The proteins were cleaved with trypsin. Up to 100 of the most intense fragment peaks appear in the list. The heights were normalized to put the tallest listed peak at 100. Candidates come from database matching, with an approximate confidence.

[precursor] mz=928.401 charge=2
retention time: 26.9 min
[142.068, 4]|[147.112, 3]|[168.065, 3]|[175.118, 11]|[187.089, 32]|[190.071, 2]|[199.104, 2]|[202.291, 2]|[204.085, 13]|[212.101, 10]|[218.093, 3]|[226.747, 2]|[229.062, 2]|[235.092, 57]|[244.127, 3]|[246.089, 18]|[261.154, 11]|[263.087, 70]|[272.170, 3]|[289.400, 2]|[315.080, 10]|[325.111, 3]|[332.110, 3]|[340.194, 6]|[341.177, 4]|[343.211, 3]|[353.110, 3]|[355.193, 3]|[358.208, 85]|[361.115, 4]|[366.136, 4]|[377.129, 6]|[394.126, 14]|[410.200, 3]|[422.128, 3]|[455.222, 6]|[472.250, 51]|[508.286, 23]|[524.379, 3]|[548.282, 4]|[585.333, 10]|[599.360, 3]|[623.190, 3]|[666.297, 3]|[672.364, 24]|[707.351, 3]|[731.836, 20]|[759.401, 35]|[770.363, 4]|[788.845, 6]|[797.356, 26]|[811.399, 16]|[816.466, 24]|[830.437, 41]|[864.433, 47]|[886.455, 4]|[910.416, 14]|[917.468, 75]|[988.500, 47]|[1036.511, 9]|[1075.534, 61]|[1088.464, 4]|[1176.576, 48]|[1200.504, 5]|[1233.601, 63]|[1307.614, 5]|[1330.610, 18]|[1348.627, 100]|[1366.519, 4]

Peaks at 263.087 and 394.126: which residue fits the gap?
The distance between the peaks is 131.039, which fits the residue mass of methionine (M), 131.040.

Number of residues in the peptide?
The peptide has 18 residues.

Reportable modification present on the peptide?
Yes, the peptide is modified: deamidation on N5.

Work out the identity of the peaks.
y1: 147.112
y2: 261.154
y3: 358.208
y4: 472.250
y5: 585.333
y6: 672.364
y7: 759.401
y8: 830.437
y9: 917.468
y10: 988.500
y11: 1075.534
y12: 1176.576
y13: 1233.601
y14: 1348.627
y15^2: 731.836
y16^2: 797.356
b2: 263.087
b3: 394.126
b5: 623.190
y2-17: 244.127
y3-18: 340.194
y3-17: 341.177
y4-17: 455.222
y14-18: 1330.610
y14-17^2: 666.297
y16-17^2: 788.845
b14-18: 1366.519
a2: 235.092
a3: 366.136
internal-NP: 212.101
internal-MN-28: 218.093
internal-MN: 246.089
internal-MNN[Deamidated]: 361.115
internal-MMN: 377.129

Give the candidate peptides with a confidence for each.
MMMNN[Deamidated]GTSASASSINPNK, 98%

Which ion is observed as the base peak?
Peak m/z 1348.627 -> y14: the last 14 residues (NGTSASASSINPNK), charge 1+.

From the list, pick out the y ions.
y1, y2, y3, y4, y5, y6, y7, y8, y9, y10, y11, y12, y13, y14, y15 and y16.

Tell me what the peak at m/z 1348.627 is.
The ion y14 gives the peak at m/z 1348.627; it corresponds to the last 14 residues (NGTSASASSINPNK), charge 1+.